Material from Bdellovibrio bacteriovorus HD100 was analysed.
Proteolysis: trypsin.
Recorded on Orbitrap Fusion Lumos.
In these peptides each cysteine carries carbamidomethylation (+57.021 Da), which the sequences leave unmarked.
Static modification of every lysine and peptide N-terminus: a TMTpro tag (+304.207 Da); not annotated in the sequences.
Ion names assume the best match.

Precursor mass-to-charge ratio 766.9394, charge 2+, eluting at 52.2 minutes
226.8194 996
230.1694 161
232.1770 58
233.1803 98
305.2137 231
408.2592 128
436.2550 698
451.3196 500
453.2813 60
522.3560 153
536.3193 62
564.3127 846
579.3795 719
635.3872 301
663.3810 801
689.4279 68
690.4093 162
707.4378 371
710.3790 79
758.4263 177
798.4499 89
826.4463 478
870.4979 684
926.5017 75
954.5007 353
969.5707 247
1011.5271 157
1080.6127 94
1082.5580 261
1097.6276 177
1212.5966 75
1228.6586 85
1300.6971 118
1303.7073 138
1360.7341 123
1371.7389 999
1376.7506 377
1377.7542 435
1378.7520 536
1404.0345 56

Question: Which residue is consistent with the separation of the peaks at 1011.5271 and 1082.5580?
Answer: Between the peaks lies a gap of 71.0309, matching alanine (A), for which the residue mass is 71.0371.

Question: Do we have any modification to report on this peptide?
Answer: Nope.

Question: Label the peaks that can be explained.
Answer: 564.3127 is b2, 663.3810 is b3, 579.3795 is y3, 436.2550 is b1, 870.4979 is y5, 451.3196 is y1, 826.4463 is b4, 707.4378 is y4, 954.5007 is b5, 635.3872 is a3, 1082.5580 is b7, 969.5707 is y6, 305.2137 is intact tag, 758.4263 is parent-NH3²⁺, 1097.6276 is y7, 690.4093 is y4-NH3, 1011.5271 is b6, 522.3560 is y2, 408.2592 is a1, 1080.6127 is y7-NH3, 798.4499 is a4, 689.4279 is y4-H2O, 536.3193 is a2

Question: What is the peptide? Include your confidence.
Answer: MQVYQGAK (very high, 99%)

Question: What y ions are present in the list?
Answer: y1, y2, y3, y4, y5, y6 and y7.

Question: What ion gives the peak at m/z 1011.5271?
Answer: Ion b6 is the peak at m/z 1011.5271: the first 6 residues (MQVYQG), charge 1+.

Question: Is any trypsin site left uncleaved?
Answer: There are none.